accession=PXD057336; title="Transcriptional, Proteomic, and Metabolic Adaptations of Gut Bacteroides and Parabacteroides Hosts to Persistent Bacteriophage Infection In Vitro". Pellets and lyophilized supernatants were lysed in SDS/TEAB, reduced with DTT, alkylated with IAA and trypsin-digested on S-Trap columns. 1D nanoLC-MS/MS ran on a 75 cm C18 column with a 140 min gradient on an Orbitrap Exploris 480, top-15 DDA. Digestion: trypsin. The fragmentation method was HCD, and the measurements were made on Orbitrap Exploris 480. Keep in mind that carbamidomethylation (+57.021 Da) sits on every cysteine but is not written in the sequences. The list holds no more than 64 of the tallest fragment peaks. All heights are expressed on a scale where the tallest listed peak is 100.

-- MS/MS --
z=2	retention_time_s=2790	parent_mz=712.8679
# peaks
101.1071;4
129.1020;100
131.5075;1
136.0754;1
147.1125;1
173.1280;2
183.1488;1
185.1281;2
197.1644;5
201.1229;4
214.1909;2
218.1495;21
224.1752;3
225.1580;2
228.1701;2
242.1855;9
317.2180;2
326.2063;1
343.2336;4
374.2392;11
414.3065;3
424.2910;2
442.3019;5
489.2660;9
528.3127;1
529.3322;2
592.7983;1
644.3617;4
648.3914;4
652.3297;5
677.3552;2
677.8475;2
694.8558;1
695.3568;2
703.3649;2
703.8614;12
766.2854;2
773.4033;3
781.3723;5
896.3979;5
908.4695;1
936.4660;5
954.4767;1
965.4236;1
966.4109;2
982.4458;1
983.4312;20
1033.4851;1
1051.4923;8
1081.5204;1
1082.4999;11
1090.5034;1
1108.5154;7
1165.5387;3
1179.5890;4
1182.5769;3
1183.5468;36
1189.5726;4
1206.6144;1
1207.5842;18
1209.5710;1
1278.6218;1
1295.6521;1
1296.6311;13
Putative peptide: KLTVSDEYN[+0.9840]GVKA, 99%
PTMs: deamidation on N9; Chemical formula: C62H101N15O23; Theoretical neutral mass: 1423.7195 Da; Precursor error: +1.2 ppm; Explained intensity: 64%; Bonds covered: 11 of 12; Protein: Large ribosomal subunit protein bL34 (rpmH, A0A139KUG8); Position in protein: 41-53; Neutral mass: 1423.721 Da; Residues whose order the peaks leave open: K12-A13
Peak labels:
y2 218.1495
y3 317.2180
y4 374.2392
y5 489.2660
y6 652.3297
y7 781.3723
y8 896.3979
y9 983.4312
y10 1082.4999
y11 1183.5468
y12 1296.6311
b2 242.1855
b3 343.2336
b4 442.3019
b5 529.3322
b6 644.3617
b7 773.4033
b8 936.4660
b9 1051.4923
b10 1108.5154
b11 1207.5842
y2-NH3 201.1229
y9-H2O 965.4236
y9-NH3 966.4109
y11-H2O 1165.5387
y12-H2O 1278.6218
b2-H2O 224.1752
b2-NH3 225.1580
b3-NH3 326.2063
b4-H2O 424.2910
b9-H2O 1033.4851
b10-H2O 1090.5034
b11-H2O 1189.5726
a1 101.1071
a2 214.1909
a4 414.3065
a8 908.4695
a11 1179.5890
prec-H2O 2+ 703.8614
int(VK) 228.1701
Imm-Y 136.0754